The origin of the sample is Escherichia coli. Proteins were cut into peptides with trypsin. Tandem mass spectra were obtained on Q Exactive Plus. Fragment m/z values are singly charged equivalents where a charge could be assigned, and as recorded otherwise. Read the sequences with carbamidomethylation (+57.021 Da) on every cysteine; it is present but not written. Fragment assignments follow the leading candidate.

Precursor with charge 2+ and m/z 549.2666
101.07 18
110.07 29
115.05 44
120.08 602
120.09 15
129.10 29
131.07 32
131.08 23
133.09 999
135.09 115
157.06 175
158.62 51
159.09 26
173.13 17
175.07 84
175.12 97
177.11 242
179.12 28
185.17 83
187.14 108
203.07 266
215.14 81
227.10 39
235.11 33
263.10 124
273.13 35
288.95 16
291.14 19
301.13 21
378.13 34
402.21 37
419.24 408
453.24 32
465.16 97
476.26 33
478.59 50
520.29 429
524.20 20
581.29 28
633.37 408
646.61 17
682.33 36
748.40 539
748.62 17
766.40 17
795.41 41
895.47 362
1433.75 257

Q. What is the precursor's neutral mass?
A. Mass (neutral) 1096.519 Da, computed as (m/z − 1.00728) × 2.

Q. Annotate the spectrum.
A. y1 +R (175.12), y3 +PF (419.24), y4 +T (520.29), y5 +L (633.37), y6 +D (748.40), y7 +F (895.47), b2 +SD (203.07), b4 +FD (465.16), y3-NH3 (402.21), a2 (175.07), internal LT-CO (187.14), internal LT (215.14), internal DF-CO (235.11), internal DF (263.10), internal DFD (378.13), imm. F (120.08)

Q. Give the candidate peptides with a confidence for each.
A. SDFDLTPFR [confident]